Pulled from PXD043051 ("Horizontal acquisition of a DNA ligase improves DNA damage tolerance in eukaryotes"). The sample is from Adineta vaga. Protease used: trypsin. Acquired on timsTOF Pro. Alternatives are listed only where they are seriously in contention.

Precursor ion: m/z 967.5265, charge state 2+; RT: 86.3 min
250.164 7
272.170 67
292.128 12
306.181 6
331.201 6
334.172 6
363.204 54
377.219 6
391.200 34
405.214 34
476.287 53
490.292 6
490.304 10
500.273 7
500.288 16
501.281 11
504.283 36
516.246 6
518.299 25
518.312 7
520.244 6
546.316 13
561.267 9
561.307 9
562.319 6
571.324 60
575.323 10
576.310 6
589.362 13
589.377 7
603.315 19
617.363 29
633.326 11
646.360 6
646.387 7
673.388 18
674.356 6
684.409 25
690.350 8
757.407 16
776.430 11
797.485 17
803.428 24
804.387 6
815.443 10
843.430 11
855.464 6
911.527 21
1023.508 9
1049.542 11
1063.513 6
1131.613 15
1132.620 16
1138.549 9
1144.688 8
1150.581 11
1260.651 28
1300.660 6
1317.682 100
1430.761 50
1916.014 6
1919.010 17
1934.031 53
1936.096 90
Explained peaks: 272.170 -> y2 +PR; 500.288 -> y4 +LD; 571.324 -> y5 +A; 684.409 -> y6 +I; 797.485 -> y7 +L; 911.527 -> y8 +N; 1131.613 -> y10 +YG; 1260.651 -> y11 +E; 1317.682 -> y12 +G; 1430.761 -> y13 +L; 391.200 -> b4; 504.283 -> b5 +I; 617.363 -> b6 +L; 803.428 -> b8 +GE; 1023.508 -> b10 +YG; 1300.660 -> y12-NH3; 363.204 -> a4; 476.287 -> a5; 1934.031 -> precursor; 292.128 -> int(AGY); 405.214 -> int(AGYI); 1132.620 -> y10 iso1
Peptide call: VAGYILGEYGNLIALDPR, 99%
Theoretical neutral mass: 1933.0309 Da; Precursor error: +3.9 ppm; Explained intensity: 61%; Precursor neutral mass: 1933.038 Da; Stretches of unproven order: V1-Y4, Y9-G10, L15-D16, P17-R18